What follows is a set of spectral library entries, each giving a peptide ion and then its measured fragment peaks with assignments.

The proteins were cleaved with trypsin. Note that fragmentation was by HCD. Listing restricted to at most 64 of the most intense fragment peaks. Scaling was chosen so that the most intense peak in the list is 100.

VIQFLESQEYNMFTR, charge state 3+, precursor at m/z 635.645
110.072 24
119.082 22
120.081 100 imm(F)
129.067 8
129.103 40
130.087 12
136.076 79 imm(Y)
143.118 12
147.113 24
157.134 8
158.094 5 y1-NH3+
159.093 11
171.114 7
173.129 8
175.120 35 y1+
183.150 7
185.130 6
185.166 48 a2+
187.145 7
195.076 9
199.181 8
200.140 7
201.124 17
212.104 7
213.161 18 b2+
215.140 12
216.099 12
219.150 13
228.135 7
229.119 12
230.114 77
233.165 17
242.151 11
243.133 8
247.109 7
248.140 9
261.162 12
276.136 6
276.169 11 y2+
278.114 7
329.184 26
341.221 26 b3+
372.194 7
389.148 7
389.221 10 internal IQF
390.211 6
423.238 22 y3+
488.289 12 b4+
532.318 8
554.278 21 y4+
631.371 11
637.334 25
651.291 8 y5-NH3+
668.321 42 y5+
670.336 5
760.423 13
818.437 6
831.424 39
832.379 14
944.551 39
960.429 23 y7+
1043.615 36
1175.529 8 y9+
1304.567 5 y10+
Assignment confidence: secure, 99%

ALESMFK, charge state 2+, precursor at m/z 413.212
110.072 7
115.087 2
120.081 51 imm(F)
129.103 30 y1-H2O+
129.114 2
130.087 12 y1-NH3+
136.076 10
143.119 5
145.098 3
147.113 27 y1+
155.082 3
157.134 100 a2+
158.094 4
159.093 4
169.135 2
171.114 2
173.093 3
173.129 6
175.120 13
183.114 3
183.150 4
185.129 18 b2+
185.166 5
187.145 4
191.086 2 internal SM-CO
191.119 3
197.129 3
199.072 5 internal ES-H2O
199.182 4
201.125 4
204.135 2
212.104 2
215.140 8 internal LE-CO
217.082 6 internal ES
219.081 6 internal SM
226.457 2
227.177 3
228.135 2
243.136 4 internal LE
251.122 2
260.198 3
276.172 5 y2-H2O+
294.183 33 y2+
294.222 2
312.104 3
312.157 2
314.172 2 b3+
319.170 3
330.113 14 internal ESM-H2O
348.123 8 internal ESM
425.222 7 y3+
444.284 6
466.244 3
494.243 3 y4-H2O+
512.256 19 y4+
553.263 2
557.369 3
586.376 3
623.283 12 y5-H2O+
624.294 5
641.298 33 y5+
723.373 2
729.412 2
754.386 5 y6+
Assignment confidence: secure, 99%

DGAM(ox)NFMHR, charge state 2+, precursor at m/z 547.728
110.072 52 imm(H)
112.088 8 imm(R-NH3)
113.035 8
115.087 10
120.081 37 imm(F)
127.087 7
129.066 29
129.103 62
130.087 30
136.076 100
141.103 8
147.077 13
147.114 38
157.062 17
158.093 8 y1-NH3+
159.093 13
171.077 12
171.113 7
173.057 20 b2+
173.129 37
175.073 12
175.121 63 y1+
181.062 9
186.124 22
188.104 7
198.088 7
199.072 16
201.124 17
216.099 62 a3+
223.108 11
225.099 8
226.156 16
227.103 9
234.123 9
244.094 18 b3+
244.166 15
282.120 7
286.104 29
304.115 9
312.180 15 y2+
314.675 16
341.220 11
365.189 15
402.248 7
443.221 13 y3+
526.230 9
559.268 25
590.287 13 y4+
628.344 88
655.345 9
661.353 8
672.357 11
704.326 18 y5+
729.373 34
732.391 9
768.436 8
787.369 11 y6-CH4SO+
791.407 21
847.421 11
876.443 30
877.452 30
889.475 10
920.457 9
934.457 9
Assignment confidence: secure, 99%

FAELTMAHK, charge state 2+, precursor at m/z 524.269
110.072 64 imm(H)
112.087 2
115.087 3
120.081 100 imm(F)
129.103 39 y1-H2O+
130.087 7 y1-NH3+
136.076 18
143.119 5
147.113 11 y1+
156.077 4
157.097 7
157.134 3
159.092 3
173.093 4 internal AE-CO
175.120 15
185.129 3
187.145 3 internal LT-CO
191.119 31 a2+
197.129 4 internal LT-H2O
201.087 5 internal AE
207.113 7
209.105 4 internal AH
212.103 8
215.140 5 internal LT
219.114 23 b2+
226.120 4
226.156 4
240.136 3
244.166 3
254.151 3
257.139 6
266.162 6 y2-H2O+
274.189 3
284.173 14 y2+
297.158 2
341.220 8
348.157 6 b3+
355.210 7 y3+
375.168 4
406.215 5 y7-H2O++
441.191 3 internal TMAH
447.234 4
486.253 5 y4+
515.283 4
518.270 10
572.345 11
586.312 3
587.300 12 y5+
631.357 5
683.313 3
700.383 10 y6+
701.374 5
704.377 4
714.376 4
732.405 3
771.414 2
774.423 2
789.425 12
811.421 12 y7-H2O+
829.428 14 y7+
851.448 3
852.446 3
888.493 4
900.464 9 y8+
Assignment confidence: secure, 99%